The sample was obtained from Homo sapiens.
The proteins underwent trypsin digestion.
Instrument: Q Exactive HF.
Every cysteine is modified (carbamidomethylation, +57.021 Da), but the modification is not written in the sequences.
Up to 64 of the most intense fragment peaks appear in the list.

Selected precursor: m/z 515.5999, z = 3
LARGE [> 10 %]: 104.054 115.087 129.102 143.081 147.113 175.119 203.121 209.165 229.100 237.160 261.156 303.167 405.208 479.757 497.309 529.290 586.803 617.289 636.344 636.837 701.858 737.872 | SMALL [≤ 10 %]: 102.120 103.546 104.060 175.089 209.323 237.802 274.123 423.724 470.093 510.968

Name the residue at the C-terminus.
R, that is, arginine.

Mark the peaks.
- 175.119: y1
- 405.208: y3
- 617.289: y5
- 479.757: y8²⁺
- 529.290: y9²⁺
- 586.803: y10²⁺
- 636.344: y11²⁺
- 701.858: y12²⁺
- 143.081: b2
- 274.123: b3
- 115.087: a2
- 104.054: imm M

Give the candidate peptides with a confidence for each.
AAMVDVGRKPDTER
Match confidence: very strong, 99%
Close rivals: none

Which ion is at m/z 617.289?
The peak at m/z 617.289 comes from y5, that is, the last 5 residues (PDTER), charge 1+.

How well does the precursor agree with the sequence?
Referenced to the computed m/z of 515.5998, the error is +0.1 ppm.

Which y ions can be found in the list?
y1, y3, y5, y8, y9, y10, y11 and y12.

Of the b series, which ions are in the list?
b2 and b3.